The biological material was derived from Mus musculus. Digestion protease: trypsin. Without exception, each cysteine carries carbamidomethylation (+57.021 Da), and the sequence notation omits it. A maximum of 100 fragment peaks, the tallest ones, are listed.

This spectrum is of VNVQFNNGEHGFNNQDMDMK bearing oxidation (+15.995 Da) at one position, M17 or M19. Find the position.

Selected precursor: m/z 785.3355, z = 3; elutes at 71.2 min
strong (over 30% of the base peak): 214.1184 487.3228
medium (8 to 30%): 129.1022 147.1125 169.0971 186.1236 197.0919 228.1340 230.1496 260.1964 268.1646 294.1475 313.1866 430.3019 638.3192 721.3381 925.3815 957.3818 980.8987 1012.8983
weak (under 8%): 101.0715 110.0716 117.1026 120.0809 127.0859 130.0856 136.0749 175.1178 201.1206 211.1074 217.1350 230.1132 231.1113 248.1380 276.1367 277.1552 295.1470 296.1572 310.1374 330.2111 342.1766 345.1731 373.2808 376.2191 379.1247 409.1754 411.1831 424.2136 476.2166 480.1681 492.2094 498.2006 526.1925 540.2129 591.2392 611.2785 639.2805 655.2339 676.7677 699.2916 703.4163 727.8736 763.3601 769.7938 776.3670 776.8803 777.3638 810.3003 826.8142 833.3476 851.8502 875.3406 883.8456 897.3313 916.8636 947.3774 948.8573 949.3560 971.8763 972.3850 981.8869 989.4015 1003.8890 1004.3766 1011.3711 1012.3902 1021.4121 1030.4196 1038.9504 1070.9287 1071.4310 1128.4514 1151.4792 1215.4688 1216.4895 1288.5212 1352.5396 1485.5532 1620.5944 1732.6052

Judged by y2 at 294.1475 and y3 at 409.1754, the fit is to M19 and not to M17. Site assignment: M19 (VNVQFNNGEHGFNNQDMDM(ox)K).

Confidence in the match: 99%
Fragment assignments: 101.07 = imm(Q); 110.07 = imm(H); 120.08 = imm(F); 129.10 = y1-H2O; 130.09 = y1-NH3; 147.11 = y1; 186.12 = a2; 197.09 = b2-NH3; 214.12 = b2; 228.13 = int(VQ); 230.15 = y2-CH4SO; 276.14 = y2-H2O; 294.15 = y2; 296.16 = b3-NH3; 313.19 = b3; 342.18 = int(NVQ); 345.17 = y3-CH4SO; 409.18 = y3; 424.21 = b4-NH3; 476.22 = y4-CH4SO; 540.21 = y4; 591.24 = y5-CH4SO; 655.23 = y5; 676.77 = y11²⁺; 769.79 = y13²⁺; 826.81 = y14²⁺; 833.35 = y7-CH4SO; 851.85 = y15-CH4SO²⁺; 875.34 = y15-NH3²⁺; 883.85 = y15²⁺; 897.33 = y7; 925.38 = y16-CH4SO²⁺; 948.86 = y16-NH3²⁺; 949.36 = y16-NH3²⁺+i; 957.38 = y16²⁺; 989.40 = y17-CH4SO²⁺; 1011.37 = y8; 1012.39 = y17-H2O²⁺; 1012.90 = y17-NH3²⁺; 1021.41 = y17²⁺; 1070.93 = y18²⁺; 1071.43 = y18²⁺+i; 1151.48 = y10-CH4SO; 1215.47 = y10; 1352.54 = y11